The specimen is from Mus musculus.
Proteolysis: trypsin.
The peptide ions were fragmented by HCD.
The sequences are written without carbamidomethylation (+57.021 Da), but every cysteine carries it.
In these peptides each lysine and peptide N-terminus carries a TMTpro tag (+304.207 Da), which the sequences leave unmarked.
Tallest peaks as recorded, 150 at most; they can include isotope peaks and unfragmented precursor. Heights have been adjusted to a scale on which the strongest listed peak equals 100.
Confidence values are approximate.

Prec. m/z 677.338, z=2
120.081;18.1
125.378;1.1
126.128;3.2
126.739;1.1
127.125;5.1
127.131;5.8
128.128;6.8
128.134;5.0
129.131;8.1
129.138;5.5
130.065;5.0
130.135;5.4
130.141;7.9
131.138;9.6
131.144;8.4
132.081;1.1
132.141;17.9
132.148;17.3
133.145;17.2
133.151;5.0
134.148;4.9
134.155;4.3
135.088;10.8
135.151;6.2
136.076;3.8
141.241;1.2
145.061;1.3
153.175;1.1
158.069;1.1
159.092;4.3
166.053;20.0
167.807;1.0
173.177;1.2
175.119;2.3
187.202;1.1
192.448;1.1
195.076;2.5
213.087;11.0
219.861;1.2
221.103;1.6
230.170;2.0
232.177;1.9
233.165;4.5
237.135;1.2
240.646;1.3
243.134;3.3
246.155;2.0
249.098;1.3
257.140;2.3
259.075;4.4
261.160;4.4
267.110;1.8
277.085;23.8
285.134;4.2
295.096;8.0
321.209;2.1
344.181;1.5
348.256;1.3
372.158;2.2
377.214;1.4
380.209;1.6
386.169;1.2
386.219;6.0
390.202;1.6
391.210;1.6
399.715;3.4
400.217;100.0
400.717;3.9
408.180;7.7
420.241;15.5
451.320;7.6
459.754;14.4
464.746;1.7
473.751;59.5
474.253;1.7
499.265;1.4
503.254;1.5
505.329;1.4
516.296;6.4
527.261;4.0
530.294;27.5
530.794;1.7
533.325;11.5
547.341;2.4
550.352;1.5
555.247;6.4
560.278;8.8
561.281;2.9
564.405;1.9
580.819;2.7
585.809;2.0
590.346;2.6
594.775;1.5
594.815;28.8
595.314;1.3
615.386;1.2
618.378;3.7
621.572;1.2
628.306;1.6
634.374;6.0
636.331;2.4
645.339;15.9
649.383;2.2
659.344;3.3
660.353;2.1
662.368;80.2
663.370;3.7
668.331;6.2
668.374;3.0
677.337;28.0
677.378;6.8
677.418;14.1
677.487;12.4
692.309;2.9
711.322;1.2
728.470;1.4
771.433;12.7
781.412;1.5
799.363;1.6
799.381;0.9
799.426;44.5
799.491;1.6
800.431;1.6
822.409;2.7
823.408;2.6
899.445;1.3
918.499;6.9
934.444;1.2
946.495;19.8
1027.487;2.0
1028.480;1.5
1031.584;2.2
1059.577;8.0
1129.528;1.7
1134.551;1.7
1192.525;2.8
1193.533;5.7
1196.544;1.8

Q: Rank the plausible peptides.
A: DIEHFLEM(ox) (prob. 99%)

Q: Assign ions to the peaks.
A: [(166.05, "y1"), (295.10, "y2"), (408.18, "y3"), (555.25, "y4"), (692.31, "y5"), (420.24, "b1"), (533.33, "b2"), (662.37, "b3"), (799.43, "b4"), (400.22, "b4++"), (946.50, "b5"), (473.75, "b5++"), (1059.58, "b6"), (530.29, "b6++"), (594.82, "b7++"), (277.09, "y2-H2O"), (344.18, "y3-CH4SO"), (628.31, "y5-CH4SO"), (781.41, "b4-H2O"), (391.21, "b4-H2O++"), (464.75, "b5-H2O++"), (585.81, "b7-H2O++"), (505.33, "a2"), (634.37, "a3"), (771.43, "a4"), (918.50, "a5"), (1031.58, "a6"), (645.34, "prec-CH4SO++"), (668.33, "prec-H2O++"), (677.34, "prec++"), (233.17, "internal FL-CO"), (243.13, "internal IE"), (249.10, "internal EH-H2O"), (257.14, "internal HF-CO"), (261.16, "internal FL"), (267.11, "internal EH"), (285.13, "internal HF"), (390.20, "internal FLE"), (527.26, "internal IEHF"), (120.08, "immonium F"), (126.13, "reporter ion"), (127.13, "reporter ion"), (127.13, "reporter ion"), (128.13, "reporter ion"), (128.13, "reporter ion"), (129.13, "reporter ion"), (129.14, "reporter ion"), (130.14, "reporter ion"), (130.14, "reporter ion"), (131.14, "reporter ion"), (131.14, "reporter ion"), (132.14, "reporter ion"), (132.15, "reporter ion"), (133.15, "reporter ion"), (133.15, "reporter ion"), (134.15, "reporter ion"), (134.16, "reporter ion"), (135.15, "reporter ion"), (400.72, "b4++ M+1"), (474.25, "b5++ M+1"), (530.79, "b6++ M+1"), (595.31, "b7++ M+1"), (663.37, "b3 M+1"), (800.43, "b4 M+1")]

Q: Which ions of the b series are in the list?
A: b1, b2, b3, b4, b5, b6 and b7.

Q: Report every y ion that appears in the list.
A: y1, y2, y3, y4 and y5.